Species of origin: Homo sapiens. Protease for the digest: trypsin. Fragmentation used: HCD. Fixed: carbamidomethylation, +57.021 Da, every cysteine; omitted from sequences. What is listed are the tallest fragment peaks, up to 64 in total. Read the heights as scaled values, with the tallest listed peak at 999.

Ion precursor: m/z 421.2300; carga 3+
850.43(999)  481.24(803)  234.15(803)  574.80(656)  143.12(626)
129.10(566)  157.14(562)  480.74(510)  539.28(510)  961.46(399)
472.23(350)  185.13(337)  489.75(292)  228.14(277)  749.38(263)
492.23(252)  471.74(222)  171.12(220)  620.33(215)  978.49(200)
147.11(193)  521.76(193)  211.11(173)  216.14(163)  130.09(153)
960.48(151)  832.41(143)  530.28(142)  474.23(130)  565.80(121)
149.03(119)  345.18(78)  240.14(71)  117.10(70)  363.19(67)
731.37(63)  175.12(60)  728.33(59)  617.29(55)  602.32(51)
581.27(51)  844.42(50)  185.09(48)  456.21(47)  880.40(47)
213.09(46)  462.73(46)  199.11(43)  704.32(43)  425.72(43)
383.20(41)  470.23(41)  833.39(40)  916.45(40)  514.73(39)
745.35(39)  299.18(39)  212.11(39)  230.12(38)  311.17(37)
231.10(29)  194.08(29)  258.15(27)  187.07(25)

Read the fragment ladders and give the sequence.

The precursor at m/z 421.2300, charge 3+, has a neutral mass of 1260.668 Da.

The y ladder begins at 19.018 (water plus a proton) and is read from the C-terminus:
y1 147.11: +128.09 = K
y2 234.15: +87.04 = S
y3 363.19: +129.04 = E
y4 492.23: +129.04 = E
y5 620.33: +128.10 = K
y6 749.38: +129.05 = E
y7 850.43: +101.05 = T
y8 978.49: +128.06 = Q
Step from the last y ion to MH+: 283.19 = a gap (residues unknown)

The steps fix <gap 283.19>QTEKEESK, where a mass stands for residues that they leave open.

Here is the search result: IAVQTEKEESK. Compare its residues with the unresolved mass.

IAV weighs 283.190, for the gap of 283.19.
Calculated mass 1260.656 Da; observed 1260.668 Da.

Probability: 99%
Fragment matches:
129.10 → y1-H2O
130.09 → y1-NH3
143.12 → internal AV-CO
147.11 → y1
157.14 → a2
171.12 → internal AV
185.13 → b2
212.11 → internal QT-H2O
213.09 → internal TE-H2O
216.14 → y2-H2O
228.14 → internal VQ
230.12 → internal QT
231.10 → internal TE
234.15 → y2
240.14 → internal EK-H2O
258.15 → internal EK
299.18 → internal AVQ
345.18 → y3-H2O
363.19 → y3
425.72 → y7^2
474.23 → y4-H2O
480.74 → y8-H2O^2
481.24 → y8-NH3^2
489.75 → y8^2
492.23 → y4
530.28 → y9-H2O^2
539.28 → y9^2
565.80 → y10-H2O^2
574.80 → y10^2
602.32 → y5-H2O
620.33 → y5
731.37 → y6-H2O
749.38 → y6
833.39 → y7-NH3
850.43 → y7
960.48 → y8-H2O
961.46 → y8-NH3
978.49 → y8